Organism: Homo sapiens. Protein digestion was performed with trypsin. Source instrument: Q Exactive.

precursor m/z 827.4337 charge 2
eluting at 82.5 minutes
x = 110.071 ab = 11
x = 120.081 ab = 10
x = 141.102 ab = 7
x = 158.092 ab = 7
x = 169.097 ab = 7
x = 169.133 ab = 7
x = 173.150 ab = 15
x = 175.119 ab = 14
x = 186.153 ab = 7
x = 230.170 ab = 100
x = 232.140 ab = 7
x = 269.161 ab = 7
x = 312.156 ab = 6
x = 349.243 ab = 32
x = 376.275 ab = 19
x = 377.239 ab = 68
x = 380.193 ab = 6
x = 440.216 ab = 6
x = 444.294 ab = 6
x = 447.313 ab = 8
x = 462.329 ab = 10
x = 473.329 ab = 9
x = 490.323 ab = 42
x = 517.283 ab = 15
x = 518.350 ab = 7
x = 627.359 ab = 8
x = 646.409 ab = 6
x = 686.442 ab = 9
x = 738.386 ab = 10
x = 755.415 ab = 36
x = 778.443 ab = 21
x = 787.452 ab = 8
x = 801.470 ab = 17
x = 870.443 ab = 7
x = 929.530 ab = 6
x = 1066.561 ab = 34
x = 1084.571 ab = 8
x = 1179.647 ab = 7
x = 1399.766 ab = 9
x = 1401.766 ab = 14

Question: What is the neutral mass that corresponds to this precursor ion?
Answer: It is 1652.853 Da, since (m/z − 1.00728) × 2 gives that value.

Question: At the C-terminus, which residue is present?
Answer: Arginine (R)

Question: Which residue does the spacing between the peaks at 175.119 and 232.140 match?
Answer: Observed 57.021, residue mass 57.021, matched to glycine (G).

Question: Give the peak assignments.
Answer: y1+ +R 175.119, y2+ +G 232.140, y4+ +LV 444.294, b1+ +[TMT6plex]-F 377.239, b2+ +L 490.323, b4+ +PV 686.442, b5+ +D 801.470, b6+ +Q 929.530, y1-NH3+ 158.092, y7-H3PO4+ 627.359, y8-H3PO4+ 755.415, y9-H3PO4+ 870.443, y11-H3PO4+ 1066.561, y12-H3PO4+ 1179.647, a1+ 349.243, a2+ 462.329, p-H3PO4++ 778.443, PVD internal 312.156, PVDQ internal 440.216, imm F 120.081, intact tag 230.170

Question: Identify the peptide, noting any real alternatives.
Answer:
#1 [TMT6plex]-FLPVDQGGS[Phospho]LVGR	confident, 99%

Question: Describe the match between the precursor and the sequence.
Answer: We calculate m/z 827.4318, so the error is +2.3 ppm.